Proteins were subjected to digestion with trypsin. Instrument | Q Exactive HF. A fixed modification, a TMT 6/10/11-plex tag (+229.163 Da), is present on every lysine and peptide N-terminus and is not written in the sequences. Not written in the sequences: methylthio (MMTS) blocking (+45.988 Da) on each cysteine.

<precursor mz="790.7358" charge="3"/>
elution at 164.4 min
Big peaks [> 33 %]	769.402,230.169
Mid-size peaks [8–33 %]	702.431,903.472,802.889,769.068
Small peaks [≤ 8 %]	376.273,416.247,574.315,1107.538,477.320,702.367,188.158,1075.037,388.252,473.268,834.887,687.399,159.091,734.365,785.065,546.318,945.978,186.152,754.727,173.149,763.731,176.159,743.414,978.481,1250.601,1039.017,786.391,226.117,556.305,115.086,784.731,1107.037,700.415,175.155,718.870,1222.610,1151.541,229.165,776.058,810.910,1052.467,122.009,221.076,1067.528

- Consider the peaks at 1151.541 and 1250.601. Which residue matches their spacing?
  Between the peaks lies a gap of 99.060, matching valine (V), for which the residue mass is 99.068.

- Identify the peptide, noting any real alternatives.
  WGTLTDCVVM(+15.99)RDPQTK
Posterior probability: 99%
Could also be: none close

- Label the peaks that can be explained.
  - 159.09: immonium W
- 230.17: cleaved tag
- 376.27: y1
- 388.25: a1
- 416.25: b1
- 473.27: b2
- 477.32: y2
- 546.32: a3
- 556.31: b3-H2O
- 574.32: b3
- 687.40: b4
- 702.37: y10-CH4SO++
- 702.43: y4
- 734.37: y10++
- 769.40: p-CH4SO+++
- 784.73: p-H2O+++
- 785.07: p-NH3+++
- 834.89: b12++
- 903.47: b6
- 1052.47: b7
- 1151.54: b8
- 1222.61: a9
- 1250.60: b9

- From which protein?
  Heterogeneous nuclear ribonucleoprotein A3 (Hnrnpa3, Q8BG05, Mus musculus), residues 58 to 73; it is shared, with other genes numbering 9.

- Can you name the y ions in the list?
  y1, y2, y4 and y10.

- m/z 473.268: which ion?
  Peak m/z 473.268 -> b2: the first 2 residues (WG), charge 1+.

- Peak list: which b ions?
  b1, b2, b3, b4, b6, b7, b8, b9 and b12.